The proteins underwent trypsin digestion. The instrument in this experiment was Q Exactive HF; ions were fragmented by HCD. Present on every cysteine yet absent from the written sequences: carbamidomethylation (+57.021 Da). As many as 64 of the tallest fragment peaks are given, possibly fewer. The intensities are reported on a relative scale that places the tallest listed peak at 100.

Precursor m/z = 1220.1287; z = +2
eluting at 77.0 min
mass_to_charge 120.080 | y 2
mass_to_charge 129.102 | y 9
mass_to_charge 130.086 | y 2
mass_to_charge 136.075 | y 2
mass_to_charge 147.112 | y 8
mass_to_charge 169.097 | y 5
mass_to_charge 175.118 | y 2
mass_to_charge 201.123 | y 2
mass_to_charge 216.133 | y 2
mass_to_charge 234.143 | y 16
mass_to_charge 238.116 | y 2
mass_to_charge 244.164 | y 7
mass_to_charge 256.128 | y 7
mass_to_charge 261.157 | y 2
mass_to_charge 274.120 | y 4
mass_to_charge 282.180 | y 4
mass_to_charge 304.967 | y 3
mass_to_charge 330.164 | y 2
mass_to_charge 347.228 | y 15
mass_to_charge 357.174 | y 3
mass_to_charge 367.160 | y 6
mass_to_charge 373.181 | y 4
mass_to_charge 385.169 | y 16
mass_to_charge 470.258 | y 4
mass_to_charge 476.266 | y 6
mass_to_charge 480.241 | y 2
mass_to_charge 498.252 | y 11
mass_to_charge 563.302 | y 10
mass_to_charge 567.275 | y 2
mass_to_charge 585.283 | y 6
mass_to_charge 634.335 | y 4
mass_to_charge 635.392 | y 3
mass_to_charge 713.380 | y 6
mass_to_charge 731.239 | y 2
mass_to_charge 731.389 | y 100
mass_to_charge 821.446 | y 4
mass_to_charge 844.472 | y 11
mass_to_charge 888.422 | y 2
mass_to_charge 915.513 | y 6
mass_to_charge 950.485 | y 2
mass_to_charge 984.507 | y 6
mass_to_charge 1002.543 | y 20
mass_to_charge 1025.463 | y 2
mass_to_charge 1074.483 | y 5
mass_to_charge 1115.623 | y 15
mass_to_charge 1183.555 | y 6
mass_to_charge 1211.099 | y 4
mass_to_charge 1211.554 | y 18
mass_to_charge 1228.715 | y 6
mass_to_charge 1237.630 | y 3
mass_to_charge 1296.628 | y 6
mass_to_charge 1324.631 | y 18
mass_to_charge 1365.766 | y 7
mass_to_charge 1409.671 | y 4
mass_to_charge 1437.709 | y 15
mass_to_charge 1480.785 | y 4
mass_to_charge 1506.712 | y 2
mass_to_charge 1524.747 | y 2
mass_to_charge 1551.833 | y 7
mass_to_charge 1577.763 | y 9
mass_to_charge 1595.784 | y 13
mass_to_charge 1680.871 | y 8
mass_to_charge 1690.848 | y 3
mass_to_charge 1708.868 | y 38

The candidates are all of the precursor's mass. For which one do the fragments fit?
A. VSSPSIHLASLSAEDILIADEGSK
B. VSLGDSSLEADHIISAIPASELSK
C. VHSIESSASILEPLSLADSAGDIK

Choice B, VSLGDSSLEADHIISAIPASELSK. Matched fragment ions of the b and y series: 3 for A, 25 for B and 1 for C.

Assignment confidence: 99%
Marked peaks: y1-H2O at 129.102 | y1-NH3 at 130.086 | y1 at 147.112 | b2-H2O at 169.097 | internal SL at 201.123 | y2-H2O at 216.133 | y2 at 234.143 | internal PAS-H2O at 238.116 | internal PAS at 256.128 | b3-H2O at 282.180 | internal SLE at 330.164 | y3 at 347.228 | internal PASE at 385.169 | y4 at 476.266 | internal PASEL at 498.252 | y5 at 563.302 | internal PASELS at 585.283 | y6 at 634.335 | y7-H2O at 713.380 | y7 at 731.389 | y8 at 844.472 | b9 at 888.422 | y9 at 915.513 | y19++ at 984.507 | y10 at 1002.543 | b11 at 1074.483 | y11 at 1115.623 | a12 at 1183.555 | b12 at 1211.554 | y12 at 1228.715 | a13 at 1296.628 | b13 at 1324.631 | y13 at 1365.766 | b14 at 1437.709 | y14 at 1480.785 | b15-H2O at 1506.712 | b15 at 1524.747 | y15 at 1551.833 | b16-H2O at 1577.763 | b16 at 1595.784 | y16 at 1680.871 | b17-H2O at 1690.848 | b17 at 1708.868